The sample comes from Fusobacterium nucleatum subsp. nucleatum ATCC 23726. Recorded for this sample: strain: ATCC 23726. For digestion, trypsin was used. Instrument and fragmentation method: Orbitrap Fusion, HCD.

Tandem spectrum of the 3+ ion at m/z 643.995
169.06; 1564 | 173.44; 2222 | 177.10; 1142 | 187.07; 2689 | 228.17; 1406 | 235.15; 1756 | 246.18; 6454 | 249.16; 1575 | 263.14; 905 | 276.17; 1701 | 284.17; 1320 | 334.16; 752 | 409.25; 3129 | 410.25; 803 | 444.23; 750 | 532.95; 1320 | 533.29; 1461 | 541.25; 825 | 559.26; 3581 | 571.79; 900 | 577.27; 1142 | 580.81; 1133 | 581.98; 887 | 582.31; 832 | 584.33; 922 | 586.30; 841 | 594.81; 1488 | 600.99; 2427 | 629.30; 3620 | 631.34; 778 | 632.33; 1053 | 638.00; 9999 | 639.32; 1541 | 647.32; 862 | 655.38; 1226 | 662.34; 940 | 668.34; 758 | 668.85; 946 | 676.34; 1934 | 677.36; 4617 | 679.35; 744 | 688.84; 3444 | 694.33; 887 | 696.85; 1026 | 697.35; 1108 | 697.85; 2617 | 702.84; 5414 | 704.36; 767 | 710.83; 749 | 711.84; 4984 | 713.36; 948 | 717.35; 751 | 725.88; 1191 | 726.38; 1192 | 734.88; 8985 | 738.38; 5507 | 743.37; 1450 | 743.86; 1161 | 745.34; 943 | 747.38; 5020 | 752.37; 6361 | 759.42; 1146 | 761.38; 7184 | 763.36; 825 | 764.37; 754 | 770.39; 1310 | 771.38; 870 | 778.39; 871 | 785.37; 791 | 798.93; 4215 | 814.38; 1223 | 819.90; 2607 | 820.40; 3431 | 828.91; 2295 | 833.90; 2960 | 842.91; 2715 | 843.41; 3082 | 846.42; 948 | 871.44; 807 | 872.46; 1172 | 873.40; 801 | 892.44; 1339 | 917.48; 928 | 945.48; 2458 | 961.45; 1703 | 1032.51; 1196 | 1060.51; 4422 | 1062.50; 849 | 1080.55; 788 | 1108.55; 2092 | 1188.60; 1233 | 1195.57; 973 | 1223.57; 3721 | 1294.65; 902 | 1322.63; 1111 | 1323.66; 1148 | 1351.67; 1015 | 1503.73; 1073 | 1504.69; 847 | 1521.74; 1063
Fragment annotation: y2 (246.18), y3 (409.25), y5 (655.38), y11++ (677.36), y12++ (734.88), y13++ (798.93), y13+++ (532.95), y14++ (872.46), y15+++ (600.99), b2 (187.07), b5 (577.27), b12++ (711.84), b13 (1521.74), b13++ (761.38), b14++ (842.91), b15++ (892.44), y2-H2O (228.17), y11-NH3++ (668.85), y12-H2O++ (725.88), y12-NH3++ (726.38), b2-H2O (169.06), b4-H2O (444.23), b5-H2O (559.26), b10-H2O++ (571.79), b11-H2O++ (629.30), b12-H2O++ (702.84), b13-H2O (1503.73), b13-H2O++ (752.37), b14-H2O++ (833.90), precursor-H2O+++ (638.00), VY-CO internal (235.15), VY internal (263.14), FK internal (276.17), y13+++ M+1 (533.29), b14++ M+1 (843.41)
Ranked matches: {"EGFKDGEQLRDFVYVK": "99%"}
Modified residues: none
Molecular formula: C88H132N22O27
Calculated monoisotopic mass: 1928.9632 Da
Source protein: ADP-L-glycero-D-manno-heptose-6-epimerase (hldD, Q8RIA5)
Position in protein: 210-225
Neutral mass: 1928.963 Da